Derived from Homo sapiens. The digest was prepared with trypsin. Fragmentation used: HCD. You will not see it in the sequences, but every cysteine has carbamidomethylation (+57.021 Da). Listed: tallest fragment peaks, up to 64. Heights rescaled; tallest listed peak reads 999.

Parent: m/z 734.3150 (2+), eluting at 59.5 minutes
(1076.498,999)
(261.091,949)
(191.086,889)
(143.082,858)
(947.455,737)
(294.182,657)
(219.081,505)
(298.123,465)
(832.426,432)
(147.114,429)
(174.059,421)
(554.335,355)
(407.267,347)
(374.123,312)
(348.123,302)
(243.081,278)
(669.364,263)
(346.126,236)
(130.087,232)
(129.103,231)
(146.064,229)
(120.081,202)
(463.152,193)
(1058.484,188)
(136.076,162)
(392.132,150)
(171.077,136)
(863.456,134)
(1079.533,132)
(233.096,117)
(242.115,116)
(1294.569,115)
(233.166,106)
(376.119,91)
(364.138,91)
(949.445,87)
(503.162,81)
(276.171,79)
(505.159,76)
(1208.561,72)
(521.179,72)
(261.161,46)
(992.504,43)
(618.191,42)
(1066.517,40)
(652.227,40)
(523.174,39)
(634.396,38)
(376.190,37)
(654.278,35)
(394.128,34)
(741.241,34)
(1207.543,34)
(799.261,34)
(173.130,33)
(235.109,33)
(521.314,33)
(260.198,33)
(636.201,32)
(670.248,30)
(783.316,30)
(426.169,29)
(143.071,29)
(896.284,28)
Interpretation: (+42.01)-MSMEDYDFLFK - 99%
Modified residues: acetylation on the N-terminus
Chemical formula: C67H94N12O21S2
Protein: Ras-related protein Rab-30 (RAB30, Q15771)
Residues whose order the peaks leave open: none
Marked peaks: imm(F) = 120.081 | y(1)-H2O = 129.103 | y(1)-NH3 = 130.087 | imm(Y) = 136.076 | a(1) = 146.064 | y(1) = 147.114 | b(1) = 174.059 | int SM-CO = 191.086 | int SM = 219.081 | a(2) = 233.096 | int FL-CO = 233.166 | b(2)-H2O = 243.081 | b(2) = 261.091 | int FL = 261.161 | y(2)-H2O = 276.171 | y(2) = 294.182 | int SME = 348.123 | a(3) = 364.138 | b(3)-H2O = 374.123 | int MED = 376.119 | int DFL = 376.190 | b(3) = 392.132 | int DYD = 394.128 | y(3) = 407.267 | int YDF = 426.169 | int SMED = 463.152 | b(4)-H2O = 503.162 | b(4) = 521.179 | y(4) = 554.335 | b(5)-H2O = 618.191 | b(5) = 636.201 | y(5) = 669.364 | b(6) = 799.261 | y(6) = 832.426 | b(7)-H2O = 896.284 | y(7) = 947.455 | y(8)-H2O = 1058.484 | y(8) = 1076.498 | y(9) = 1207.543 | y(10) = 1294.569